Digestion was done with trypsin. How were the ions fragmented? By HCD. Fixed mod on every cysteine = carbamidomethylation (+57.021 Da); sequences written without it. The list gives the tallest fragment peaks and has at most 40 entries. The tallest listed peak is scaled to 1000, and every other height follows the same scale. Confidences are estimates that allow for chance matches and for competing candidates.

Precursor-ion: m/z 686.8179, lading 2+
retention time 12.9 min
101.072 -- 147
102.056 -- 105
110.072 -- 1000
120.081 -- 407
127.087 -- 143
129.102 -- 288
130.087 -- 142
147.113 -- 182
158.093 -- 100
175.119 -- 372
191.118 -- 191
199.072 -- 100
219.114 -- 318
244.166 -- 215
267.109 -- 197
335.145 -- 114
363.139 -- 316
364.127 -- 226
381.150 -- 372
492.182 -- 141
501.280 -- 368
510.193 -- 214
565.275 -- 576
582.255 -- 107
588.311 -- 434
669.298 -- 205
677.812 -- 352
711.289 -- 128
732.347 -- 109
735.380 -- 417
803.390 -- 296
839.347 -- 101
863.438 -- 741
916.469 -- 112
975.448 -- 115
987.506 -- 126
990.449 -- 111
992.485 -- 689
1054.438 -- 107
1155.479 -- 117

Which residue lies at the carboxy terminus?
Arginine, R.

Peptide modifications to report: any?
Nope.

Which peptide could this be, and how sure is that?
ENHEQFSPQTR
Match confidence: 99%

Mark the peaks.
175.12 → y1
501.28 → y4
588.31 → y5
735.38 → y6
863.44 → y7
992.49 → y8
565.28 → y9 2+
381.15 → b3
510.19 → b4
158.09 → y1-NH3
975.45 → y8-NH3
363.14 → b3-H2O
364.13 → b3-NH3
492.18 → b4-H2O
102.06 → a1
677.81 → precursor-H2O 2+
267.11 → internal-HE
101.07 → imm(Q)
110.07 → imm(H)
120.08 → imm(F)

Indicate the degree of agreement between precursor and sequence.
Against the calculated m/z of 686.8156, the error is +3.3 ppm.